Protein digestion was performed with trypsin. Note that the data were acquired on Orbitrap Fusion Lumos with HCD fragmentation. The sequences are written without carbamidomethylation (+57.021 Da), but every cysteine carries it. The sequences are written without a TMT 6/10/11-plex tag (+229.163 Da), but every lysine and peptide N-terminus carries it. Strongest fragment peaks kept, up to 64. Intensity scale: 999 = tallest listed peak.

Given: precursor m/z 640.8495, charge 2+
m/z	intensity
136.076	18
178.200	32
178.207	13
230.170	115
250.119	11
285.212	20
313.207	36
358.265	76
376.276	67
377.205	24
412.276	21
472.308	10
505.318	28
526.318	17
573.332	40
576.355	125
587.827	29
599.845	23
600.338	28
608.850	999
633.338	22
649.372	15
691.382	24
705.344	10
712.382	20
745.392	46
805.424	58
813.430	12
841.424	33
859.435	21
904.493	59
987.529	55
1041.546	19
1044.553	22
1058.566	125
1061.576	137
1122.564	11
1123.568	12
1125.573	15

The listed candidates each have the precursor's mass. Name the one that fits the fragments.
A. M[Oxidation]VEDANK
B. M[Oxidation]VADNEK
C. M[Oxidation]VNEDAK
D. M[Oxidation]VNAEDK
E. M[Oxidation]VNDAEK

Pick E, M[Oxidation]VNDAEK. In terms of matched b and y ions, the counts are 4 for A, 5 for B, 5 for C, 5 for D and 8 for E.

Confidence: 0.99
Annotated peaks: y1 = 376.28; y2 = 505.32; y3 = 576.36; y4 = 691.38; y5 = 805.42; y6 = 904.49; b1 = 377.21; b4 = 705.34; y1-H2O = 358.27; b2-CH4SO = 412.28; b3-CH4SO = 526.32; b5-CH4SO = 712.38; b6-CH4SO = 841.42; prec-CH4SO++ = 608.85; tag ion = 230.17